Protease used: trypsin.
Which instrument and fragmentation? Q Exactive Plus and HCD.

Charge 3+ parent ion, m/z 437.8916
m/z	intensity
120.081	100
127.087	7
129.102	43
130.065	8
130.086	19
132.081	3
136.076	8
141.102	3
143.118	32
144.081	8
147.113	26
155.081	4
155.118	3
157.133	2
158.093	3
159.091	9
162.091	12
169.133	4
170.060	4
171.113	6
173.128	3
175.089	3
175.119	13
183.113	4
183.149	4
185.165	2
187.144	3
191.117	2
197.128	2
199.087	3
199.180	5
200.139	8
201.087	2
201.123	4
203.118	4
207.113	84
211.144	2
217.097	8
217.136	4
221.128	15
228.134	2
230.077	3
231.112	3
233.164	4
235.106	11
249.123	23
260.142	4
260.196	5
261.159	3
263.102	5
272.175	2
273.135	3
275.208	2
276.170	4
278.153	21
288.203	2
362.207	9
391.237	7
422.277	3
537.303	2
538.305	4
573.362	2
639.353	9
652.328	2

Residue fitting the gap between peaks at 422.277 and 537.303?
Delta = 115.026; match: aspartate (D) (residue mass 115.027).

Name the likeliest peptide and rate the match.
AVFDNLDDFKK (prob. 99%)

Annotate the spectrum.
147.113: y1 | 275.208: y2 | 422.277: y3 | 537.303: y4 | 652.328: y5 | 171.113: b2 | 129.102: y1-H2O | 130.086: y1-NH3 | 143.118: a2 | 120.081: Imm-F